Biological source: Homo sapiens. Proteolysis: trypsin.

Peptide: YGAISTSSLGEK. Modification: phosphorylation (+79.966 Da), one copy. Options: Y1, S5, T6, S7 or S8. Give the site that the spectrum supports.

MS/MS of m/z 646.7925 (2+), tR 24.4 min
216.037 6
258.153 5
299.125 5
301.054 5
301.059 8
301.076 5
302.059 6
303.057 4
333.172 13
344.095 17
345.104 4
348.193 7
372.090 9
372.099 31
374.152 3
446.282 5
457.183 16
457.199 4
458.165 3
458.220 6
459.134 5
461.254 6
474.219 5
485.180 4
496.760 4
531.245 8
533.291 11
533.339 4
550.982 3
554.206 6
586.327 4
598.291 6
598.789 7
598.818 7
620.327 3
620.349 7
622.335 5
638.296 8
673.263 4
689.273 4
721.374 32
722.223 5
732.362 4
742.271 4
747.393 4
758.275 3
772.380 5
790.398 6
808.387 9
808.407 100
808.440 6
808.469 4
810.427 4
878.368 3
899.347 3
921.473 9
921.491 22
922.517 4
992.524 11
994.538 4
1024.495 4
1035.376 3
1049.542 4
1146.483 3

Site: Y1. Peptide: Y(ph)GAISTSSLGEK. The observation of b3 at 372.099, y8 at 808.407 and y9 at 921.491 is consistent with Y1 and inconsistent with S5. When tested against b3 at 372.099, y7 at 721.374 and y8 at 808.407, the placement at Y1 holds and the placement at T6 does not. Evidence: b3 at 372.099, y7 at 721.374 and y8 at 808.407. Fits Y1. Does not fit S7.

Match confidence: secure
Fragment matches: 333.172 -> y3, 533.291 -> y5, 620.327 -> y6, 721.374 -> y7, 808.407 -> y8, 921.491 -> y9, 461.254 -> y9 2+, 992.524 -> y10, 496.760 -> y10 2+, 1049.542 -> y11, 301.059 -> b2, 372.099 -> b3, 485.180 -> b4, 673.263 -> b6, 1146.483 -> b11, 790.398 -> y8-H2O, 554.206 -> b5-H2O, 742.271 -> b7-H2O, 344.095 -> a3, 457.183 -> a4